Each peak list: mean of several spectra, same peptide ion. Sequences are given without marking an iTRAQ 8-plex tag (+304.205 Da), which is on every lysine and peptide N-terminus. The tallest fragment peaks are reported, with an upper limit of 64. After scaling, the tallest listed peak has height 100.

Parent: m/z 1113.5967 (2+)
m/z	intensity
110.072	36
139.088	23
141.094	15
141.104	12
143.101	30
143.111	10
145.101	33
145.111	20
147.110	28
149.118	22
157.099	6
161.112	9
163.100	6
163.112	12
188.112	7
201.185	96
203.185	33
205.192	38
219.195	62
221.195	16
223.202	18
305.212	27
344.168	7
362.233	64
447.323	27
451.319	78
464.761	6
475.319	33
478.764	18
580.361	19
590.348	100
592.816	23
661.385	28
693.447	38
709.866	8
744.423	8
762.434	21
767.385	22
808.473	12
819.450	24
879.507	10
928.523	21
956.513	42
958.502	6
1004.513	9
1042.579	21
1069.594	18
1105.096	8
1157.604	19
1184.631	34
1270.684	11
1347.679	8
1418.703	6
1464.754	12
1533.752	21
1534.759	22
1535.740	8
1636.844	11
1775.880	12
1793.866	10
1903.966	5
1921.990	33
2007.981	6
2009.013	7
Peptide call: GIDATGHIDYADLEK - 99%
PTMs: only the fixed ones
Chemical formula: C84[13C]14H156N24[15N]2O32
Share of listed intensity explained: 60%
Bond coverage: 14 of 14
Source protein: Serine hydroxymethyltransferase (glyA, P0A825)
Location: 146-160
Taxon: Escherichia coli
Labelled peaks: 451.32 = y1 | 580.36 = y2 | 693.45 = y3 | 808.47 = y4 | 879.51 = y5 | 1042.58 = y6 | 1157.60 = y7 | 1270.68 = y8 | 1464.75 = y10 | 1636.84 = y12 | 362.23 = b1 | 475.32 = b2 | 590.35 = b3 | 661.39 = b4 | 762.43 = b5 | 819.45 = b6 | 956.51 = b7 | 478.76 = b7++ | 1069.59 = b8 | 1184.63 = b9 | 592.82 = b9++ | 1347.68 = b10 | 1418.70 = b11 | 709.87 = b11++ | 1533.75 = b12 | 767.39 = b12++ | 1775.88 = b14 | 744.42 = b5-H2O | 447.32 = a2 | 928.52 = a7 | 1105.10 = precursor-NH3++ | 110.07 = immonium H | 305.21 = tag ion | 1534.76 = b12 13C | 1535.74 = b12 13C2

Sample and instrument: Sampled organism(s): Escherichia coli. Fragmentation was done with HCD.